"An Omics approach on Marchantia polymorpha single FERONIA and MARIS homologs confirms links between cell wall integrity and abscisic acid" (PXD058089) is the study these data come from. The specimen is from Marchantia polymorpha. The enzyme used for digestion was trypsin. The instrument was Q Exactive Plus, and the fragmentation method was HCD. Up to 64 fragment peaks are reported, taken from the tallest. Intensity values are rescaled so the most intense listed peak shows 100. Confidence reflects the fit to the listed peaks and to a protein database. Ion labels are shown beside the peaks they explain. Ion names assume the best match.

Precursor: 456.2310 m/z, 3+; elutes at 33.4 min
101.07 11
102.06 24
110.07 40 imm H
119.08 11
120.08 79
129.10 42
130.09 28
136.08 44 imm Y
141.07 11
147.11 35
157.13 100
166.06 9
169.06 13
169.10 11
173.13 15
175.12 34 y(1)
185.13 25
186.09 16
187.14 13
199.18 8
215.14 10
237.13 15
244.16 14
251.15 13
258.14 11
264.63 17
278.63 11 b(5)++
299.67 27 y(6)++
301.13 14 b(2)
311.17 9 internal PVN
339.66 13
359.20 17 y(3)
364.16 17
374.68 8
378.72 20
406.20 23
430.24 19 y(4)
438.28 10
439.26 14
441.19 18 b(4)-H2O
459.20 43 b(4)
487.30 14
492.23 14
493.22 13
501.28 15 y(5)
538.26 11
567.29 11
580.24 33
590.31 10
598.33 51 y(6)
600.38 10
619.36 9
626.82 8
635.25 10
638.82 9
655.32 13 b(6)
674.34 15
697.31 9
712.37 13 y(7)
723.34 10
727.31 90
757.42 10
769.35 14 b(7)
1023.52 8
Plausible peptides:
* HYGTPVNPAAPSR, highly likely
Monoisotopic mass: 1365.6789 Da | Matched intensity: 29% | Backbone bonds with an ion: 9 of 12 | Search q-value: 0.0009 | Observed mass: 1365.671 Da | Order not shown by the fragments: H1-Y2, G3-T4, P11-S12